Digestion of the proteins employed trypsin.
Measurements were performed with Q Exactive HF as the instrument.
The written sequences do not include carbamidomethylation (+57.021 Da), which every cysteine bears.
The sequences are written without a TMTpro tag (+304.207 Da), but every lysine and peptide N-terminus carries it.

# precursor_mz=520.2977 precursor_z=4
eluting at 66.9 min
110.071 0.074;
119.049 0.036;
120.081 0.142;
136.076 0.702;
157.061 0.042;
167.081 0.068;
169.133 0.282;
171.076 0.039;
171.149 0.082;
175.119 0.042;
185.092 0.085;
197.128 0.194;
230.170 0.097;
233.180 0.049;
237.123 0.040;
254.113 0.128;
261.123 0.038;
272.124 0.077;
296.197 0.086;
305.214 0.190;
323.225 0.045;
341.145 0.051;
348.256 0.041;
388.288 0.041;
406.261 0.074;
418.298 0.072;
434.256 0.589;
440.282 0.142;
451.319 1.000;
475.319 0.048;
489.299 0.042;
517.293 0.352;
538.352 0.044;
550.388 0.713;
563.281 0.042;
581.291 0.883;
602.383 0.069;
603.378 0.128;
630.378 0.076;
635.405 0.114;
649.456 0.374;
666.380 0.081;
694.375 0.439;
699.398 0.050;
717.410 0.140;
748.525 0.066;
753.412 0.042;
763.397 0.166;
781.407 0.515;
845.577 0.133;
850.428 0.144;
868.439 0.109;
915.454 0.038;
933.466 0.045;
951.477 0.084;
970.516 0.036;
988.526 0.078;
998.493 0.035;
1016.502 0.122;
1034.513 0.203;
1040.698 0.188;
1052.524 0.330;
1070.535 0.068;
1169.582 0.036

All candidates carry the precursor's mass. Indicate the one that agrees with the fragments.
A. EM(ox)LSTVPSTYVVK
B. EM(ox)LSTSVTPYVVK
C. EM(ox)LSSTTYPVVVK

Candidate C: EM(ox)LSSTTYPVVVK.

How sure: 99%
Peak assignments: {"imm(Y)": 136.076, "int(PV-CO)": 169.133, "int(PV)": 197.128, "int(YP)": 261.123, "int(PVV)": 296.197, "whole tag": 305.214, "a1": 406.261, "b1": 434.256, "y1": 451.319, "b2-CH4SO": 517.293, "y2": 550.388, "b2-H2O": 563.281, "b2": 581.291, "b3-CH4SO": 630.378, "y3": 649.456, "a3": 666.380, "b3": 694.375, "b4-CH4SO": 717.410, "y4": 748.525, "a4": 753.412, "b4-H2O": 763.397, "b4": 781.407, "y5": 845.577, "b5-H2O": 850.428, "b5": 868.439, "b6-H2O": 951.477, "b7-H2O": 1052.524, "b7": 1070.535}